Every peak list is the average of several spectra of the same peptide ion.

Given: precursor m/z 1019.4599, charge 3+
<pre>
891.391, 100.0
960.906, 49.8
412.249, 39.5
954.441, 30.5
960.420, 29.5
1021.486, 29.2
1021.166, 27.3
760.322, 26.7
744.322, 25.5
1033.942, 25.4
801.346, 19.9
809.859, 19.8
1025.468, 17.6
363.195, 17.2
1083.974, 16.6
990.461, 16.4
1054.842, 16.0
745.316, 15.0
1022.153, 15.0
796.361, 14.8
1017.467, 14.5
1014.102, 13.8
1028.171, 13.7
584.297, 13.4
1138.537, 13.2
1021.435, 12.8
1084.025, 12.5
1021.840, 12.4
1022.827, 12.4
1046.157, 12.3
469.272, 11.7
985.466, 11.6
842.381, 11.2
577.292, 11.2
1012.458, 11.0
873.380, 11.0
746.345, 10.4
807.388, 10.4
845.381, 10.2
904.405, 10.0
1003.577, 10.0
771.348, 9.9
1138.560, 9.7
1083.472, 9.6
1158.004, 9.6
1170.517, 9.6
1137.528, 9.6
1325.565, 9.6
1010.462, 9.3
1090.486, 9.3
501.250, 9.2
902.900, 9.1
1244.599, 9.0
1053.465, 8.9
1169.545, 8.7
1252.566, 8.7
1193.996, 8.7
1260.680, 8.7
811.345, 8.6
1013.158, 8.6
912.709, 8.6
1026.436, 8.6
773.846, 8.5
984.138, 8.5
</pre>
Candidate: EISSVRPEEM[Oxidation]TDEVWDFVFC[Carbamidomethyl]DGPAPK
Assignment confidence: 0.90
Matched intensity: 47%
Marked peaks:
<pre>
891.391, 100.0 y8
960.906, 49.8 b16(2+) iso1
412.249, 39.5 y4
954.441, 30.5 ?
960.420, 29.5 b16(2+)
1021.486, 29.2 ?
1021.166, 27.3 ?
760.322, 26.7 b13(2+)
744.322, 25.5 y7
1033.942, 25.4 b17(2+)
801.346, 19.9 b14-NH3(2+)
809.859, 19.8 b14(2+)
1025.468, 17.6 ?
363.195, 17.2 ?
1083.974, 16.6 b18(2+) iso1
990.461, 16.4 y9
1054.842, 16.0 ?
745.316, 15.0 y7 iso1
1022.153, 15.0 ?
796.361, 14.8 ?
1017.467, 14.5 ?
1014.102, 13.8 ?
1028.171, 13.7 ?
584.297, 13.4 y6
1138.537, 13.2 y10 iso1
1021.435, 12.8 ?
1084.025, 12.5 ?
1021.840, 12.4 ?
1022.827, 12.4 ?
1046.157, 12.3 ?
469.272, 11.7 y5
985.466, 11.6 ?
842.381, 11.2 ?
577.292, 11.2 ?
1012.458, 11.0 ?
873.380, 11.0 y8-H2O
746.345, 10.4 ?
807.388, 10.4 ?
845.381, 10.2 ?
904.405, 10.0 ?
1003.577, 10.0 ?
771.348, 9.9 ?
1138.560, 9.7 ?
1083.472, 9.6 b18(2+)
1158.004, 9.6 ?
1170.517, 9.6 ?
1137.528, 9.6 y10
1325.565, 9.6 ?
1010.462, 9.3 b9-NH3
1090.486, 9.3 ?
501.250, 9.2 ?
902.900, 9.1 b15(2+)
1244.599, 9.0 ?
1053.465, 8.9 ?
1169.545, 8.7 ?
1252.566, 8.7 y11
1193.996, 8.7 ?
1260.680, 8.7 ?
811.345, 8.6 ?
1013.158, 8.6 ?
912.709, 8.6 ?
1026.436, 8.6 ?
773.846, 8.5 ?
984.138, 8.5 ?
</pre>

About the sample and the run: The sample was sourced from Zea mays. The fragmentation method was CID.